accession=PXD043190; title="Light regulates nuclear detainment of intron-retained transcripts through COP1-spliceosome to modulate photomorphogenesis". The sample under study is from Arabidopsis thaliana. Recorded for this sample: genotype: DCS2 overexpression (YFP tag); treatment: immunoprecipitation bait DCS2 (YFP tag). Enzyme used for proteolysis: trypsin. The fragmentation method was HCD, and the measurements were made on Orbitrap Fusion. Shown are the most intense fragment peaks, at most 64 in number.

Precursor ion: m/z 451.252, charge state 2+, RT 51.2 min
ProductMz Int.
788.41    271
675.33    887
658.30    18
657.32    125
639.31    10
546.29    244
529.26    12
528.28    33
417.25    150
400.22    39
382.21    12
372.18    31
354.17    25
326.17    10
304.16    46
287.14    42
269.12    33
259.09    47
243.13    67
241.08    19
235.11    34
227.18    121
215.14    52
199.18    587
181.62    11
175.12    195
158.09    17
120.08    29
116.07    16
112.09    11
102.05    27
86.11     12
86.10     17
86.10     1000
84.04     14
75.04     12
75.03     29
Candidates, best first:
1) LLEELER (95%)
PTMs: none
Molecular formula: C39H68N10O14
Monoisotopic mass: 900.4916 Da
Explained intensity: 95%
Bond coverage: 6 of 6
Precursor neutral mass: 900.489 Da
Fragment annotation: 84.04: imm(E-H2O) | 86.10: imm(L/I) | 102.05: imm(E) | 112.09: imm(R-NH3) | 158.09: y1-NH3 | 175.12: y1 | 199.18: a2 | 215.14: internal LE-CO | 227.18: b2 | 241.08: internal EE-H2O | 243.13: internal LE | 259.09: internal EE | 287.14: y2-NH3 | 304.16: y2 | 354.17: internal LEE-H2O | 372.18: internal LEE | 400.22: y3-NH3 | 417.25: y3 | 528.28: y4-H2O | 529.26: y4-NH3 | 546.29: y4 | 657.32: y5-H2O | 658.30: y5-NH3 | 675.33: y5 | 788.41: y6